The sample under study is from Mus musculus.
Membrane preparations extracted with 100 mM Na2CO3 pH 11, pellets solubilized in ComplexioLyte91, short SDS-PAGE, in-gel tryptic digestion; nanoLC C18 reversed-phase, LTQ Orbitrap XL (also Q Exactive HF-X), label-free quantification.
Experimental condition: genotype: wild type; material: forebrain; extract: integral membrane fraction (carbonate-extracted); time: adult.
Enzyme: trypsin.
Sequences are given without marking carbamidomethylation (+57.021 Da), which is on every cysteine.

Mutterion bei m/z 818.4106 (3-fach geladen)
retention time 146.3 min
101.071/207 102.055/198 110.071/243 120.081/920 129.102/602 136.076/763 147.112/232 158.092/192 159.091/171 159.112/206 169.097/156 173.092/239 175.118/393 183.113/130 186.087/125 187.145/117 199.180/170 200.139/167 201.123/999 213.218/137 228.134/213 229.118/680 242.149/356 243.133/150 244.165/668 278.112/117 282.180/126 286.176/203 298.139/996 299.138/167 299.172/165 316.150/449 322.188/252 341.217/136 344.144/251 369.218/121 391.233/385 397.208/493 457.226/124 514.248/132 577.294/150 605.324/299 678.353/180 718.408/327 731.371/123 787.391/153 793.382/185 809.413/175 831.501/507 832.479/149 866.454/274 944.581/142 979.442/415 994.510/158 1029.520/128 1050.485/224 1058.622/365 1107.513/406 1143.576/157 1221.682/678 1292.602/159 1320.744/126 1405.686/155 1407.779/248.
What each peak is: 175.12 = y1+ +R; 322.19 = y2+ +F; 678.35 = y5+ +NLE; 793.38 = y6+ +D; 979.44 = y8+ +GE; 1050.49 = y9+ +A; 1107.51 = y10+ +G; 1292.60 = y12+ +NA; 1405.69 = y13+ +L; 173.09 = b2+ +TA; 286.18 = b3+ +I; 158.09 = y1-NH3+; 186.09 = int. GAG; 299.17 = int. INA; 102.06 = imm(E); 120.08 = imm(F)
Sequence: TAIMSFINAVLNAGAGEDNLEFR [near certain, 99%]
Precursor mass error: +1.8 ppm | Intensity explained: 24% | Backbone bonds with an ion: 11 of 22 | Protein: Disheveled-associated activator of morphogenesis 2 (Daam2, Q80U19) | Protein's organism: Mus musculus | Order taken from the database: T1-A2, M4-V10, N12-A13, G16-E17, N19-E21
Likely also present: DLSVYNLLLDVFPK [z=2] - 147.11 = y1+; 229.12 = b2+; 244.17 = y2+; 316.15 = b3+; 391.23 = y3+; 831.50 = y7+; 944.58 = y8+; 1058.62 = y9+; 1221.68 = y10+; 1407.78 = y12+